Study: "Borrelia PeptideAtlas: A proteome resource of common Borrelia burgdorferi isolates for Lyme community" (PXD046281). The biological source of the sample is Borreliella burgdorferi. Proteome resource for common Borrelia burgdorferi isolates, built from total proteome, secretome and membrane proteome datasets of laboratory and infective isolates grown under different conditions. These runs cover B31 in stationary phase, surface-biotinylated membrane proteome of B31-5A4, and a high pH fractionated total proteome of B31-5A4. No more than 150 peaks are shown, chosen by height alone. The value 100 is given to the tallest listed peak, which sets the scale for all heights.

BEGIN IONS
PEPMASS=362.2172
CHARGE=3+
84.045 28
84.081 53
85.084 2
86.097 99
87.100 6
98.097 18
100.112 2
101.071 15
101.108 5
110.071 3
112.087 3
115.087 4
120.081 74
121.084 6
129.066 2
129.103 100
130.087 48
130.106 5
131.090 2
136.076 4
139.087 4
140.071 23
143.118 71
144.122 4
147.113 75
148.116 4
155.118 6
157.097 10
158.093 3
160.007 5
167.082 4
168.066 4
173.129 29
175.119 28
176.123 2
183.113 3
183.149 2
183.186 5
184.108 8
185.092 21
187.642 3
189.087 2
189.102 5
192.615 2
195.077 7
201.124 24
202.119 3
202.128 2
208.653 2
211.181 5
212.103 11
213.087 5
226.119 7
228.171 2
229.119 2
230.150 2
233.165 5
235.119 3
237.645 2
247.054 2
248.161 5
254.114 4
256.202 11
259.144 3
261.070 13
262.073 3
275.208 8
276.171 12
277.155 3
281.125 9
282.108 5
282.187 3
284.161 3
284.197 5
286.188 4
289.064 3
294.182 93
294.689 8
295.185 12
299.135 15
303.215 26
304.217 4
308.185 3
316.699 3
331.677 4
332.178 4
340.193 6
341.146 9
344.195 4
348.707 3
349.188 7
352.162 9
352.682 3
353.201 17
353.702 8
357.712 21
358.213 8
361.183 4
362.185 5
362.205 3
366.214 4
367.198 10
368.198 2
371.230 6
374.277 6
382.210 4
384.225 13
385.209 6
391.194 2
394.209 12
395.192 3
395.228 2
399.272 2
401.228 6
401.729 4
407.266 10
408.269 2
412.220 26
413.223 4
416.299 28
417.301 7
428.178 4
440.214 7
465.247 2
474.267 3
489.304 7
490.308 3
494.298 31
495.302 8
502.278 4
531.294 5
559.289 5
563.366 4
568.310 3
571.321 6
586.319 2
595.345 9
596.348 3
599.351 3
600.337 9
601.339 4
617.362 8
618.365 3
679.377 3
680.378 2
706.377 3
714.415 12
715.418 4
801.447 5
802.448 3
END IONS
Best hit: [Acetyl]-KLSYYIKK - probable, 95%
Mods: acetylation on the N-terminus
Chemical formula: C53H85N11O13
Theoretical neutral mass: 1083.6328 Da
Mass error: -2.8 ppm
Matched intensity: 37%
Bond coverage: 5 of 7
Explained peaks: y1-18 = 129.10; imm L/I = 86.10; y1 = 147.11; a1 = 143.12; imm K-17 = 84.08; y1-17 = 130.09; y5^2 = 357.71; y5 = 714.42; a2 = 256.20; y5^2 13C = 358.21; y2 = 275.21; b5^2 = 349.19; internal YYI = 440.21; y6^2 = 401.23; b3 = 371.23; imm L/I 13C = 87.10; y1-18 13C = 130.11; b2 = 284.20; y6 = 801.45; imm K = 101.11; y5 13C = 715.42; y1 13C = 148.12; a1 13C = 144.12; imm Y = 136.08; y6^2 13C = 401.73; internal YYIK = 568.31; y6 13C = 802.45; y1-17 13C = 131.09; imm K-17 13C = 85.08